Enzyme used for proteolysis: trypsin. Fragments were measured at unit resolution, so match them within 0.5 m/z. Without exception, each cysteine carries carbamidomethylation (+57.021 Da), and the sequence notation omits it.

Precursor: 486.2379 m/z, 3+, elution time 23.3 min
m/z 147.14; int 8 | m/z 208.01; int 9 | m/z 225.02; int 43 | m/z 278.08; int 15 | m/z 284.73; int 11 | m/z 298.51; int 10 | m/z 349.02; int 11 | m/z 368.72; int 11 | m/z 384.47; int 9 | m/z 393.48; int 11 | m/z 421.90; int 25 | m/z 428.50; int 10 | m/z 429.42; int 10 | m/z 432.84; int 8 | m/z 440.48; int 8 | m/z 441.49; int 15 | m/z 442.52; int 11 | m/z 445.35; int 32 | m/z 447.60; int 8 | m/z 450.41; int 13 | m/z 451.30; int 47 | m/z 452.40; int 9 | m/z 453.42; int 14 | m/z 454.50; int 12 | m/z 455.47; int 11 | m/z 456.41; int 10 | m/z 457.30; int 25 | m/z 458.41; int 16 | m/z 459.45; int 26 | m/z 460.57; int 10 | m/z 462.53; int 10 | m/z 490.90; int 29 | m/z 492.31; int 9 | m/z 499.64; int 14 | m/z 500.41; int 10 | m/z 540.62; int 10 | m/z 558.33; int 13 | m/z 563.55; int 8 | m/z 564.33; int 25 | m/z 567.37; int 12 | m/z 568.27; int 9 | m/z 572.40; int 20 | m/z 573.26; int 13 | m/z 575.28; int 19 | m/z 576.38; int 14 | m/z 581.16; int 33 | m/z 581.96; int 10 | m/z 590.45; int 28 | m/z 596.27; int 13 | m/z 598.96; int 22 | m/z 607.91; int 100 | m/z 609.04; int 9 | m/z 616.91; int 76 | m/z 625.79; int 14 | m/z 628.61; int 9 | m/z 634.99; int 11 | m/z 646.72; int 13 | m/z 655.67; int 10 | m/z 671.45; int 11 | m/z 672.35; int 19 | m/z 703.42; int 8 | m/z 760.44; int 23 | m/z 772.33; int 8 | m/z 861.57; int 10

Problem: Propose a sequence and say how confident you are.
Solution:
* SHSFHTGQTPVMK (confidence 99%)

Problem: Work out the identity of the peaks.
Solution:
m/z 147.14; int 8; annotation y1 | m/z 208.01; int 9; annotation ? | m/z 225.02; int 43; annotation b2 | m/z 278.08; int 15; annotation y2 | m/z 284.73; int 11; annotation ? | m/z 298.51; int 10; annotation ? | m/z 349.02; int 11; annotation ? | m/z 368.72; int 11; annotation ? | m/z 384.47; int 9; annotation ? | m/z 393.48; int 11; annotation ? | m/z 421.90; int 25; annotation ? | m/z 428.50; int 10; annotation ? | m/z 429.42; int 10; annotation ? | m/z 432.84; int 8; annotation ? | m/z 440.48; int 8; annotation ? | m/z 441.49; int 15; annotation ? | m/z 442.52; int 11; annotation ? | m/z 445.35; int 32; annotation ? | m/z 447.60; int 8; annotation ? | m/z 450.41; int 13; annotation ? | m/z 451.30; int 47; annotation ? | m/z 452.40; int 9; annotation ? | m/z 453.42; int 14; annotation ? | m/z 454.50; int 12; annotation ? | m/z 455.47; int 11; annotation ? | m/z 456.41; int 10; annotation ? | m/z 457.30; int 25; annotation ? | m/z 458.41; int 16; annotation ? | m/z 459.45; int 26; annotation ? | m/z 460.57; int 10; annotation ? | m/z 462.53; int 10; annotation ? | m/z 490.90; int 29; annotation ? | m/z 492.31; int 9; annotation b9 2+ | m/z 499.64; int 14; annotation ? | m/z 500.41; int 10; annotation ? | m/z 540.62; int 10; annotation ? | m/z 558.33; int 13; annotation y5-NH3 | m/z 563.55; int 8; annotation ? | m/z 564.33; int 25; annotation ? | m/z 567.37; int 12; annotation ? | m/z 568.27; int 9; annotation ? | m/z 572.40; int 20; annotation ? | m/z 573.26; int 13; annotation ? | m/z 575.28; int 19; annotation y5 | m/z 576.38; int 14; annotation ? | m/z 581.16; int 33; annotation ? | m/z 581.96; int 10; annotation ? | m/z 590.45; int 28; annotation b11 2+ | m/z 596.27; int 13; annotation b5 | m/z 598.96; int 22; annotation ? | m/z 607.91; int 100; annotation y11-H2O 2+ | m/z 609.04; int 9; annotation ? | m/z 616.91; int 76; annotation y11 2+ | m/z 625.79; int 14; annotation ? | m/z 628.61; int 9; annotation ? | m/z 634.99; int 11; annotation ? | m/z 646.72; int 13; annotation ? | m/z 655.67; int 10; annotation ? | m/z 671.45; int 11; annotation ? | m/z 672.35; int 19; annotation ? | m/z 703.42; int 8; annotation y6 | m/z 760.44; int 23; annotation y7 | m/z 772.33; int 8; annotation ? | m/z 861.57; int 10; annotation y8